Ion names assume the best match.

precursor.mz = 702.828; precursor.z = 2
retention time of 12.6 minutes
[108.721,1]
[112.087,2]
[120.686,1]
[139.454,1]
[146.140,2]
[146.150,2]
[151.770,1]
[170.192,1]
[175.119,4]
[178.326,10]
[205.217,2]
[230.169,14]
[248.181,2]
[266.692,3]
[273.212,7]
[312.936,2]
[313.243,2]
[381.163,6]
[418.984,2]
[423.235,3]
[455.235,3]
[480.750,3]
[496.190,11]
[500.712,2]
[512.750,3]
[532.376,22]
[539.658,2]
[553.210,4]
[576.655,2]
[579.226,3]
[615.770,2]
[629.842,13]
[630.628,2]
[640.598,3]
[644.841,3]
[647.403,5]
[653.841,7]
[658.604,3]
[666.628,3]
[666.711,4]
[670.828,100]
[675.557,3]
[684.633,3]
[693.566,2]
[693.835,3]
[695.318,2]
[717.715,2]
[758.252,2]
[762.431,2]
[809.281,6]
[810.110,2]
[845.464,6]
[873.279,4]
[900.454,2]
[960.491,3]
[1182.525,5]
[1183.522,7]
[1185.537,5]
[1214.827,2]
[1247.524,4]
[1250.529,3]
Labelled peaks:
m/z 175.119: y1 +R
m/z 532.376: y2 +K[TMT6plex]
m/z 647.403: y3 +D
m/z 762.431: y4 +D
m/z 455.235: y5(2+) +M[Oxidation]
m/z 512.750: y6(2+) +D
m/z 381.163: b1 +[TMT6plex]-C[Trioxidation]
m/z 496.190: b2 +D
m/z 758.252: b4 +M[Oxidation]D
m/z 873.279: b5 +D
m/z 615.770: b6(2+) +K[TMT6plex]
m/z 845.464: y5-CH4SO
m/z 423.235: y5-CH4SO(2+)
m/z 960.491: y6-CH4SO
m/z 480.750: y6-CH4SO(2+)
m/z 579.226: b3-CH4SO
m/z 809.281: b5-CH4SO
m/z 670.828: precursor-CH4SO(2+)
m/z 112.087: imm(R-NH3)
m/z 230.169: tag ion
Proposed peptide: [TMT6plex]-C[Trioxidation]DM[Oxidation]DDK[TMT6plex]R
Confidence in the match: good
Other candidates: -
Modified residues: a TMT 6/10/11-plex tag on the N-terminus, trioxidation on C1, oxidation on M3 and a TMT 6/10/11-plex tag on K6
Molecular formula: C48[13C]8H95N13[15N]2O22S2
Calculated monoisotopic mass: 1403.6427 Da
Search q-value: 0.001
Measured neutral mass: 1403.641 Da

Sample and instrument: The sample under study is from Mus musculus. The peptides result from digestion with trypsin. Spectra from Orbitrap Fusion Lumos.